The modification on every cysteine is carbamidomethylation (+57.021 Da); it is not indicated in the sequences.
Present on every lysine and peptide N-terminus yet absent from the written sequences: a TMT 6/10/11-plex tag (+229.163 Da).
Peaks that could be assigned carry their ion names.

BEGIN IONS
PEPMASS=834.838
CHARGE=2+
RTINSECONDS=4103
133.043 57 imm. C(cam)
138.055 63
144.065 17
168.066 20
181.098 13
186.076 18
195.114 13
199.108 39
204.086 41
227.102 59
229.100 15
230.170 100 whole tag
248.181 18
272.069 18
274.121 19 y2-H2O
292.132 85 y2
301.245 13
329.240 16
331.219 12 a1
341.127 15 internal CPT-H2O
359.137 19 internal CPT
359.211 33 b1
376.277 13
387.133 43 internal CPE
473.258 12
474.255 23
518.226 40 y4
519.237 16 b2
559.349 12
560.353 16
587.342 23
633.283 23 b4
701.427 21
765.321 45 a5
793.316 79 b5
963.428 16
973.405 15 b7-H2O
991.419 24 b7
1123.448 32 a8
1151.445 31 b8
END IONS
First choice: ECGGCPTCPECL
Probability correct: 0.99
Matched intensity: 58%
Cleavages seen: 7 of 11
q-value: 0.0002
Peptide ends: one end was not made by the enzyme

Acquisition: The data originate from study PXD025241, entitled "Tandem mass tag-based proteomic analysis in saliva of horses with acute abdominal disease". Sample: Equus caballus. Experimental condition: material: saliva; mixed conditions: acute abdominal disease and healthy horses with pooled internal standard. Enzymatic digestion was performed using trypsin. The mass spectrometer used for acquisition was Q Exactive Plus.